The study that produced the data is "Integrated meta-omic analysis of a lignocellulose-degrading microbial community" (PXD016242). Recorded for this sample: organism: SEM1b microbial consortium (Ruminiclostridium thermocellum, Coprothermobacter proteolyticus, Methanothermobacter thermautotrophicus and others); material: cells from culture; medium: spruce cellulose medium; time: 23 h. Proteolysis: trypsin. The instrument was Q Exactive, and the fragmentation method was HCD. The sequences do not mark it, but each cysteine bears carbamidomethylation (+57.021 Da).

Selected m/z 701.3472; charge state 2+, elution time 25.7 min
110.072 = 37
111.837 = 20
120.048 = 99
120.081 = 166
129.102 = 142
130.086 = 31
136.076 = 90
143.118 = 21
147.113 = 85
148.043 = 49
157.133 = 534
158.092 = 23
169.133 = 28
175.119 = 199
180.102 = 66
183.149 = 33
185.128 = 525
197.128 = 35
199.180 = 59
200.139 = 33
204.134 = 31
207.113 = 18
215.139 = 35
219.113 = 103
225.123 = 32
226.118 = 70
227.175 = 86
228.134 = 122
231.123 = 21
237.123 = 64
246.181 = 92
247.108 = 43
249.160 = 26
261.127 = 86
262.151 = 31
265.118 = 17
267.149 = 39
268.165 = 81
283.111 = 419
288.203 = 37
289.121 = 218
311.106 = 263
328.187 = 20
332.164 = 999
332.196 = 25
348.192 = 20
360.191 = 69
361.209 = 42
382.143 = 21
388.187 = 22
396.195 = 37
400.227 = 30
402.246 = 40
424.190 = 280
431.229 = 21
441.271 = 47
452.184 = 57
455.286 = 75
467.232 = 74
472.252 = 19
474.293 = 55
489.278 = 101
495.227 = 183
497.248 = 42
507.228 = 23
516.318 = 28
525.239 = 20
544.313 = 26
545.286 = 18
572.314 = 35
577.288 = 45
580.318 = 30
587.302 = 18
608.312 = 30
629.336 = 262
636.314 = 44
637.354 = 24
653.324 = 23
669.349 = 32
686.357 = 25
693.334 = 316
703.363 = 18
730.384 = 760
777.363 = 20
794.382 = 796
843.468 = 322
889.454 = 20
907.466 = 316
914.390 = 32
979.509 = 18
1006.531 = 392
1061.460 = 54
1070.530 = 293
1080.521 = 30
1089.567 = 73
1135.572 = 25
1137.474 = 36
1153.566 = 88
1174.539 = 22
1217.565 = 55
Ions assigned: 175.119 = y1; 288.203 = y2; 402.246 = y3; 489.278 = y4; 636.314 = y5; 693.334 = y6; 794.382 = y7; 907.466 = y8; 1070.530 = y9; 1217.565 = y10; 185.128 = b2; 332.164 = b3; 495.227 = b4; 608.312 = b5; 158.092 = y1-NH3; 472.252 = y4-NH3; 572.314 = y5-CH4SO; 629.336 = y6-CH4SO; 730.384 = y7-CH4SO; 777.363 = y7-NH3; 843.468 = y8-CH4SO; 889.454 = y8-H2O; 1006.531 = y9-CH4SO; 1153.566 = y10-CH4SO; 268.165 = b3-CH4SO; 431.229 = b4-CH4SO; 544.313 = b5-CH4SO; 157.133 = a2; 467.232 = a4; 580.318 = a5; 669.349 = parent-CH4SO^2+; 197.128 = int IT-H2O; 200.139 = int NI-CO; 215.139 = int IT; 228.134 = int NI; 261.127 = int IM[+15.9949]; 283.111 = int M[+15.9949]Y-CO; 311.106 = int M[+15.9949]Y; 424.190 = int IM[+15.9949]Y; 525.239 = int M[+15.9949]YIT; 136.076 = immonium Y
Best match: AIM[+15.9949]YITGM[+15.9949]SNIR (99%)
Precursor mass error: +0.5 ppm
Intensity explained: 74%
Backbone bonds with an ion: 10 of 11
Organism: Acetivibrio thermocellus
Order not shown by the fragments: A1-I2